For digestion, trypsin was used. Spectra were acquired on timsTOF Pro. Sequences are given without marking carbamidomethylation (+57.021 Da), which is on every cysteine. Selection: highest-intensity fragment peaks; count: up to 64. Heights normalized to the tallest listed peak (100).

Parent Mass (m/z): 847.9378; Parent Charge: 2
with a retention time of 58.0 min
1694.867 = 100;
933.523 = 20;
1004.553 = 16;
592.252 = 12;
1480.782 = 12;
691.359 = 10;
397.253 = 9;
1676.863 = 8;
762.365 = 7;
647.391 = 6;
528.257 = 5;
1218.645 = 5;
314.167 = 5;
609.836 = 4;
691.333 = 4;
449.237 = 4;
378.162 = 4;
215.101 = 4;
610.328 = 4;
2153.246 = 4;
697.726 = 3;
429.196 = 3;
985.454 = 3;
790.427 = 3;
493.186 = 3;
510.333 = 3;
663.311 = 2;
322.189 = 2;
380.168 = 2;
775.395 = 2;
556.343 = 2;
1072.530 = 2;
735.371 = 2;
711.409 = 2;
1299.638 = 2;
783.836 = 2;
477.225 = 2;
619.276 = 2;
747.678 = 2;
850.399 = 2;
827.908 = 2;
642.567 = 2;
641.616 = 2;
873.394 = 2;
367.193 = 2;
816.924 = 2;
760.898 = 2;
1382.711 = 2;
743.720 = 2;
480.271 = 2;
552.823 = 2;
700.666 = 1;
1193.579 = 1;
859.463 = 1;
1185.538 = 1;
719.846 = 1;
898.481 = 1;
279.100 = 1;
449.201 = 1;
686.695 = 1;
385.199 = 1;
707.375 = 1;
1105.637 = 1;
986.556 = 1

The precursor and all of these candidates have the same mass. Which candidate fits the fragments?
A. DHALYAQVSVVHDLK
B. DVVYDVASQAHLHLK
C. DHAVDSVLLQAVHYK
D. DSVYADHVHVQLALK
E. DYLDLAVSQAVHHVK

Selected: B, DVVYDVASQAHLHLK. How many b and y ions does each candidate match? 1 for A, 16 for B, 1 for C, 1 for D and 4 for E.

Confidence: 99%
Fragment annotation:
1694.867  parent
933.523  y8
1004.553  y9
592.252  b5
1480.782  y13
691.359  y12++
397.253  y3
762.365  b7
647.391  y5
1218.645  y11
314.167  b3
609.836  y11++
691.333  b6
449.237  a4
378.162  VYD internal
215.101  b2
790.427  y14++
510.333  y4
477.225  b4
1185.538  b11
449.201  YDVA internal
986.556  y9-H2O